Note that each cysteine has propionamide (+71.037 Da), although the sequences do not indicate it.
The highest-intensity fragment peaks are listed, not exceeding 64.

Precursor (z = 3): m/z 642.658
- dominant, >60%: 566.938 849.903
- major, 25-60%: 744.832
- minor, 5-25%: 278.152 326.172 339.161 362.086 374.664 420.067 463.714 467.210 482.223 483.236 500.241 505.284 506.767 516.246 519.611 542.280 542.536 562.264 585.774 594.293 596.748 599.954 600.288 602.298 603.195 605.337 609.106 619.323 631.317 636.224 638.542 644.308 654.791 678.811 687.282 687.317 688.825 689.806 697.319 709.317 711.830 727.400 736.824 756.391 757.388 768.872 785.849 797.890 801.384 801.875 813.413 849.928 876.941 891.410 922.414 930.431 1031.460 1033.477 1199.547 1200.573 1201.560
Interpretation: KVPLDSSPATCHNNIMK (0.99)
Modified residues: only the fixed ones
Formula: C81H136N24O26S2
Backbone bonds with an ion: 11 of 16
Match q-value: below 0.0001
Protein: von Willebrand factor (VWF, P04275)
Protein's organism: Homo sapiens
Neutral mass: 1924.952 Da
Order not shown by the fragments: K1-V2, P8-A9, N14-I15, M16-K17
Assigned peaks:
ion	m/z
y2	278.152
internal-PLD	326.172
y4	505.284
y8(2+)	516.246
y15(3+)	566.938
y10(2+)	600.288
y5-17	602.298
y5	619.323
y12-17(2+)	678.811
y12(2+)	687.317
b7	727.400
y13(2+)	744.832
y6	756.391
y14(2+)	801.384
y15(2+)	849.903
y7	930.431
y8	1031.460
y10	1199.547

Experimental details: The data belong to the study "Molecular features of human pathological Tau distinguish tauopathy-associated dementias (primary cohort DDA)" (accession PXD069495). Sample: Homo sapiens. The sample: material: cerebral cortex; clinical group: chronic traumatic encephalopathy; extract: sarkosyl-insoluble fraction. Digestion was done with trypsin. Instrument of acquisition: timsTOF Pro.